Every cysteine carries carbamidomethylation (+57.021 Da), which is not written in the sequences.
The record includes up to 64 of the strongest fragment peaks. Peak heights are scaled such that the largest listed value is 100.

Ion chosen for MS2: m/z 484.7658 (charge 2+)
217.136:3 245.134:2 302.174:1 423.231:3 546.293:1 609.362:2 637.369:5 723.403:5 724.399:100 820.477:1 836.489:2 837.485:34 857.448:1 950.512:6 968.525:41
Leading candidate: MISK[hydroxyisobutyryl]FTR
Posterior probability: 90%
Other possibilities: none found
Chemical formula: C43H73N11O12S
Calculated mass: 967.5161 Da
Error: +1.0 ppm
Cleavages seen: 4 of 6
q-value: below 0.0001
Source protein: Coatomer subunit gamma-1 (Copg1, Q9QZE5)
Protein positions: 214-220
Residues whose order the peaks leave open: F5-R7
Fragment matches:
423.231 → y(3)
637.369 → y(4)
724.399 → y(5)
837.485 → y(6)
245.134 → b(2)
546.293 → b(4)
217.136 → a(2)
968.525 → precursor
302.174 → int. SK[hydroxyisobutyryl]

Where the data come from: Sample: Mus musculus. Protease used: trypsin. Acquisition instrument: timsTOF Pro. Note that fragments of known charge are reported as if singly charged.